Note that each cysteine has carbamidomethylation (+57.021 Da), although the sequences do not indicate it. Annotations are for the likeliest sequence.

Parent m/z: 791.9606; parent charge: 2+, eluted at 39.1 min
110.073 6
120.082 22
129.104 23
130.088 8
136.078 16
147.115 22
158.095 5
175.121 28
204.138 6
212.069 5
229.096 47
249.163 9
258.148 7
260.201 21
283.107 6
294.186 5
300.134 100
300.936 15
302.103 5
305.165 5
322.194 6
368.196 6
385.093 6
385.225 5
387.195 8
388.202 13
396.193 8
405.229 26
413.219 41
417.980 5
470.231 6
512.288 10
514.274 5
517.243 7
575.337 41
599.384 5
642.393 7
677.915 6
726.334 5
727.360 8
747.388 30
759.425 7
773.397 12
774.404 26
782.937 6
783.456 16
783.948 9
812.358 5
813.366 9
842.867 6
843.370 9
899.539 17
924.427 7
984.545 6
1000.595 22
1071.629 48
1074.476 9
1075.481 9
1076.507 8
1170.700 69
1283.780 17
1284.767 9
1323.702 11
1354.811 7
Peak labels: 300.134 b3, 1170.700 y11, 1071.629 y10, 229.096 b2, 413.219 b4, 129.104 y1-H2O, 1000.595 y9, 147.115 y1, 260.201 y2, 1283.780 y12, 899.539 y8, 512.288 b5, 396.193 b4-NH3, 130.088 y1-NH3, 642.393 y12++, 1354.811 y13, 677.915 y13++, 984.545 b10, 283.107 b3-NH3, 385.225 a4, 212.069 b2-NH3, 599.384 y5
Match: NNAIVATGSRPIEIK
Confidence: very high
Also possible: -
Mods: none | Elemental formula: C68H119N21O22 | Precursor error: +14.4 ppm | Explained intensity: 52% | Cleavages seen: 9 of 14 | Peptide ends: one end was not made by the enzyme | Order taken from the database: G8-R10, P11-E13

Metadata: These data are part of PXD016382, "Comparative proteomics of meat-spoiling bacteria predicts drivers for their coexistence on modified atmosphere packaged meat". Conditions of this sample: material: bacterial cells; medium: meat simulation medium; time: exponential growth phase. Digestion of the proteins employed trypsin. Fragment spectra were generated by HCD and measured on Q Exactive HF-X.